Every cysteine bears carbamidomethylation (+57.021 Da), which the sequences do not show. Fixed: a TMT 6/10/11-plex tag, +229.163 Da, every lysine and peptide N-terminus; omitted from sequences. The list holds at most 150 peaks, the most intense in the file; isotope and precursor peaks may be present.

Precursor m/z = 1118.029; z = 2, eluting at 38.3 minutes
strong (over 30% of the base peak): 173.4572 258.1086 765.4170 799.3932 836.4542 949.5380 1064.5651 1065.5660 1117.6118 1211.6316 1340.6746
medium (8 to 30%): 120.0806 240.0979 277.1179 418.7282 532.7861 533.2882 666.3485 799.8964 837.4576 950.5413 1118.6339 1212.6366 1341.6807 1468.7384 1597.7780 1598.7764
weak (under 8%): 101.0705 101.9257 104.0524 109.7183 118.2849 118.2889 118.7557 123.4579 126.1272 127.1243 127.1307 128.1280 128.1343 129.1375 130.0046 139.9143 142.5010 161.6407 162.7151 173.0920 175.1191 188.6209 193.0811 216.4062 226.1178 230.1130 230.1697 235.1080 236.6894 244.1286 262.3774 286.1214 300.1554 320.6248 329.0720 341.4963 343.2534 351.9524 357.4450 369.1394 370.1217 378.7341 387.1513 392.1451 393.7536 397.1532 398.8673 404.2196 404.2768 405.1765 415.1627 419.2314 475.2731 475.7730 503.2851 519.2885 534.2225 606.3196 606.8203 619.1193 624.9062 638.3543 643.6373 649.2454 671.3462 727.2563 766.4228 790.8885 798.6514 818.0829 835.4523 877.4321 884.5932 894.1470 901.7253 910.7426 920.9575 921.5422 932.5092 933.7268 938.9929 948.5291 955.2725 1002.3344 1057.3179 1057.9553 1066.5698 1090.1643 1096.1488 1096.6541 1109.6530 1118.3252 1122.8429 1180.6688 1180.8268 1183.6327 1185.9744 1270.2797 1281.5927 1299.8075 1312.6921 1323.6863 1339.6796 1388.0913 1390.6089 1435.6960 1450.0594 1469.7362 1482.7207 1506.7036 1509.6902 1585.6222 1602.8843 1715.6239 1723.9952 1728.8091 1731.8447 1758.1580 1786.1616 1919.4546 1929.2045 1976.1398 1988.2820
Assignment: LCYVALDFEQEMATAASS 99%
Elemental formula: C94[13C]4H152N21[15N]O33S2
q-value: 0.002
Annotated peaks:
193.08: y_2
343.25: b_1
503.29: b_2
666.35: b_3
765.42: b_4
836.45: b_5
949.54: b_6
1064.57: b_7
1211.63: b_8
1340.67: b_9
1468.74: b_10
1597.78: b_11
1728.81: b_12
638.35: a_3
921.54: a_6
1183.63: a_8
173.09: int AT
226.12: int ATA-H2O
230.11: int AAS
240.10: int EQ-H2O
244.13: int ATA
258.11: int EQ
277.12: int FE
300.16: int ALD
369.14: int EQE-H2O
387.15: int EQE
392.15: int DFE
405.18: int FEQ
534.22: int FEQE
101.07: imm(Q)
104.05: imm(M)
120.08: imm(F)
230.17: cleaved tag
126.13: reporter
127.12: reporter
127.13: reporter
128.13: reporter
128.13: reporter
129.14: reporter
766.42: b_4 M+1
837.46: b_5 M+1
950.54: b_6 M+1
1065.57: b_7 M+1
1066.57: b_7 M+2
1212.64: b_8 M+1
1341.68: b_9 M+1
1469.74: b_10 M+1
1598.78: b_11 M+1

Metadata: Taxonomy: Homo sapiens. Sample conditions: material: sperm from semen; clinical group: normal. The protease here was trypsin. Which instrument and fragmentation? Orbitrap Fusion and HCD.